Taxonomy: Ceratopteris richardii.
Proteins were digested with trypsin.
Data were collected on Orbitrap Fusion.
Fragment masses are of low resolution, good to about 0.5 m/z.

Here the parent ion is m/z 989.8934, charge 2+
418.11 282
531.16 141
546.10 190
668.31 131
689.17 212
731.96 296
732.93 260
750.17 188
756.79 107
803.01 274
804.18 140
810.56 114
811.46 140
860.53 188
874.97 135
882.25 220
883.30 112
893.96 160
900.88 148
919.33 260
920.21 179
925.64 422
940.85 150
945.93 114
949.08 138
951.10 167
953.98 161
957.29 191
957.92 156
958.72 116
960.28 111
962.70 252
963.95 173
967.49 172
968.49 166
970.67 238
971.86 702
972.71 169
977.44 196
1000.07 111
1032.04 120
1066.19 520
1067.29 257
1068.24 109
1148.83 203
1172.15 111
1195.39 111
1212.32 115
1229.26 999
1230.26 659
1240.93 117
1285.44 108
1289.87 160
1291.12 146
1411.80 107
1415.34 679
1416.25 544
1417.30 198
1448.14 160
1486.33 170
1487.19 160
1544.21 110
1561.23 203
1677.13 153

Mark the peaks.
418.11: y3 +DQR
531.16: y4 +L
689.17: y6 +SA
919.33: y8 +DD
1066.19: y9 +M[Oxidation]
1229.26: y10 +Y
1415.34: y11 +W
1486.33: y12 +A
925.64: y15^2+ +SM[Oxidation]E
750.17: b6
1448.14: b12
1561.23: b13 +L
1212.32: y10-NH3
546.10: b5-H2O
731.96: b6-H2O
920.21: y8 M+1
1067.29: y9 M+1
1230.26: y10 M+1
1416.25: y11 M+1
1487.19: y12 M+1

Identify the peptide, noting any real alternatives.
  ESM[Oxidation]EAWYM[Oxidation]DDSALDQR, probability 99%

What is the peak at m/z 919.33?
m/z 919.33 is assigned as y8, that is, the last 8 residues (DDSALDQR), charge 1+.